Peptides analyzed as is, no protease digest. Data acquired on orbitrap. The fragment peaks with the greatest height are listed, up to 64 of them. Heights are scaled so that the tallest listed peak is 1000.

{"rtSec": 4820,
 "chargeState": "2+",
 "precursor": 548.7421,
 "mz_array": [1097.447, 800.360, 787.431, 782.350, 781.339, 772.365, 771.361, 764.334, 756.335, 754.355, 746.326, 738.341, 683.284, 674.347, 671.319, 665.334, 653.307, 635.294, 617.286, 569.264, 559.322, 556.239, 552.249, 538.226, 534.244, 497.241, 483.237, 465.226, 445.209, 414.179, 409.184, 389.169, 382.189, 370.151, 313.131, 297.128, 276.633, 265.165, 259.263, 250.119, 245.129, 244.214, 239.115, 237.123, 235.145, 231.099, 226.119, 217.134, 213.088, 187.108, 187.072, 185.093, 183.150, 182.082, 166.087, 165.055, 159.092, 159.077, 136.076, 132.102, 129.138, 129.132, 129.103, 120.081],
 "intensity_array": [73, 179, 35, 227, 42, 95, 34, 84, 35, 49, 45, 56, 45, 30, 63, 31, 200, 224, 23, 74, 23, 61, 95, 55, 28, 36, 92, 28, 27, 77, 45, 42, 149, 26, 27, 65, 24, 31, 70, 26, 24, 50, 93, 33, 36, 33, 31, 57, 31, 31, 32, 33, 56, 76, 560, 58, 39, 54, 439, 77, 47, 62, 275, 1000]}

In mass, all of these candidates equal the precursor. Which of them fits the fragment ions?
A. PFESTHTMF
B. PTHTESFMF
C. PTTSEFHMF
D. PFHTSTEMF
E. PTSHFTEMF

D, which is PFHTSTEMF.

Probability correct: 0.99
Peak annotations: 166.087 (y(1) +F); 297.128 (y(2) +M); 245.129 (b(2) +PF); 382.189 (b(3) +H); 483.237 (b(4) +T); 671.319 (b(6) +ST); 800.360 (b(7) +E); 465.226 (b(4)-H2O); 276.633 (b(5)-H2O 2+); 653.307 (b(6)-H2O); 782.350 (b(7)-H2O); 217.134 (a(2)); 772.365 (a(7)); 213.088 (int(TE-H2O)); 231.099 (int(TE)); 239.115 (int(HT)); 120.081 (imm. F)